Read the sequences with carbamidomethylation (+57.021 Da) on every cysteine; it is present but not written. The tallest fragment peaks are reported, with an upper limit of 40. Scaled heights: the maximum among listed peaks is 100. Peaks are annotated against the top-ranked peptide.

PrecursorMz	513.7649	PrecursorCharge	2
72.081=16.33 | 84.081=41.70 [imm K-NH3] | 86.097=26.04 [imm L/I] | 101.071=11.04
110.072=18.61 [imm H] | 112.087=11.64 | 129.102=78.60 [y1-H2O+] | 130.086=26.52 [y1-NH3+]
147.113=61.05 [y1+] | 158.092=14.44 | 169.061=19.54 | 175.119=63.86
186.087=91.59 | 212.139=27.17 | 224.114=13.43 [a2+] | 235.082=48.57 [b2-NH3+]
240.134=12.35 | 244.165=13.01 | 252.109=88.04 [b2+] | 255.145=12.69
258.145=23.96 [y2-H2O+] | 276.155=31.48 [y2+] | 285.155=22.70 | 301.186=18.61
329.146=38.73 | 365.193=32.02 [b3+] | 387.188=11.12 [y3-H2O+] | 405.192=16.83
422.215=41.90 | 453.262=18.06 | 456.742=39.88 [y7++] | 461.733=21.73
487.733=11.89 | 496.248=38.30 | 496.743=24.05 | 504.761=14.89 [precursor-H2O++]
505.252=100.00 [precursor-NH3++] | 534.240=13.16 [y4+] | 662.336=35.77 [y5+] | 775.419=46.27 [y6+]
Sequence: NHIKEEEK (0.99)
Error: +1.0 ppm | Bond coverage: 6 of 7 | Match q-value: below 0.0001 | Precursor neutral mass: 1025.515 Da

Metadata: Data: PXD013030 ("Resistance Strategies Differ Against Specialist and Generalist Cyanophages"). The sample: organism: Synechococcus; treatment: cyanophage infection. Protease: trypsin. Recorded with HCD fragmentation (instrument: Q Exactive).